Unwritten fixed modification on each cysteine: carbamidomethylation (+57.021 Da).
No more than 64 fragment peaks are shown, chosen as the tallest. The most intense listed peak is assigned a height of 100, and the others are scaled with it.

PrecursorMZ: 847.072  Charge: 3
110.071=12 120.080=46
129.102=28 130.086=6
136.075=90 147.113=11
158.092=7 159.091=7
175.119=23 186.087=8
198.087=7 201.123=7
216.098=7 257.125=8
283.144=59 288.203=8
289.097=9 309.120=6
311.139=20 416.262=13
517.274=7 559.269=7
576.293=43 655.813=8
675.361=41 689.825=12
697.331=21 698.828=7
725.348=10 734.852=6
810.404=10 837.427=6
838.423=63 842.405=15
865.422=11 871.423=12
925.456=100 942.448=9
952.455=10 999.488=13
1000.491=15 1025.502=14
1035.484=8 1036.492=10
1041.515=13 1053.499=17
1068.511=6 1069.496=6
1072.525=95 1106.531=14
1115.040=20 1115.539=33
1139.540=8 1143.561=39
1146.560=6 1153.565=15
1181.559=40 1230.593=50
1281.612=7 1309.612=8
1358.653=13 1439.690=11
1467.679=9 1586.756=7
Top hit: YFTERPASTQQSAFSYVCQLR
Estimated probability: 0.99
Elemental formula: C112H167N31O35S | Theoretical neutral mass: 2538.1962 Da | Explained intensity: 82% | Backbone bonds with an ion: 16 of 20
Marked peaks: 175.119: y1; 288.203: y2; 416.262: y3; 576.293: y4; 675.361: y5; 838.423: y6; 925.456: y7; 1072.525: y8; 1143.561: y9; 1230.593: y10; 1358.653: y11; 1115.040: y19++; 311.139: b2; 697.331: b5; 865.422: b7; 952.455: b8; 1053.499: b9; 1181.559: b10; 1309.612: b11; 698.828: b12++; 1467.679: b13; 158.092: y1-NH3; 559.269: y4-NH3; 734.852: y12-H2O++; 1106.531: y19-NH3++; 1035.484: b9-H2O; 689.825: b12-H2O++; 725.348: b13-H2O++; 283.144: a2; 837.427: a7; 1025.502: a9; 1153.565: a10; 1439.690: a13; 198.087: int(QS-H2O); 216.098: int(QS); 257.125: int(QQ); 289.097: int(CQ); 120.080: immonium F; 136.075: immonium Y; 1036.492: b9-H2O 13C; 1115.539: y19++ 13C

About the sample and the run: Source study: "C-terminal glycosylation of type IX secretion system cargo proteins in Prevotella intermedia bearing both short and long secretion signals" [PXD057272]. This sample is of Prevotella intermedia ATCC 25611 = DSM 20706 origin. Conditions of this sample: strain: ATCC 25611; medium: brain-heart infusion and tryptic soy broth with hemin, vitamin K and cysteine; time: 24 h growth. The digest was prepared with trypsin. Instrument: Orbitrap Fusion Lumos.